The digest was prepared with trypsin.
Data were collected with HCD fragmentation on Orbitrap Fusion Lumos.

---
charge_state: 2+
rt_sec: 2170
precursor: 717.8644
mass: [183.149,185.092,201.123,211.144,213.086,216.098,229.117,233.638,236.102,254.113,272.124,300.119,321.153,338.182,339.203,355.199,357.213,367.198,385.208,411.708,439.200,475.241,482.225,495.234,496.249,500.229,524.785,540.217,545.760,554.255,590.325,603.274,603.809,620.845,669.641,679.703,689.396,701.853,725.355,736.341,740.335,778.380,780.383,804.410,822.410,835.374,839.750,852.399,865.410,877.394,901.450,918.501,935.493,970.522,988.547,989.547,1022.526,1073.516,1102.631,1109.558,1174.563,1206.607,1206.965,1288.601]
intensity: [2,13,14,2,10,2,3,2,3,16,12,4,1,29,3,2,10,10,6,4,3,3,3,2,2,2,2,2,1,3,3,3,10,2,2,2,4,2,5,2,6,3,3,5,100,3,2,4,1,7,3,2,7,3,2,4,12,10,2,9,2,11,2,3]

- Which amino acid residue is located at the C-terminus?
  It is arginine (R).

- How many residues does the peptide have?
  A total of 14 residues.

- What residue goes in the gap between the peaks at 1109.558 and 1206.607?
  The spacing of 97.049 matches proline (P), whose residue mass is 97.053.

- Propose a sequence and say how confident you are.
  DIPSSLPGTAGTYR (near certain, 99%)

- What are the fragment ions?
  internal IP-CO 183.149
internal PS 185.092
a2 201.123
internal IP 211.144
b2 229.117
internal PSS-H2O 254.113
internal PSS 272.124
y2-NH3 321.153
y2 338.182
internal SLPG 355.199
internal IPSS 385.208
y8++ 411.708
b5-H2O 482.225
y4 496.249
b5 500.229
y12++ 603.809
y7 725.355
y8 822.410
y9 935.493
y10 1022.526
y11 1109.558
y12 1206.607

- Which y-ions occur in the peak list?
  y2, y4, y7, y8, y9, y10, y11 and y12.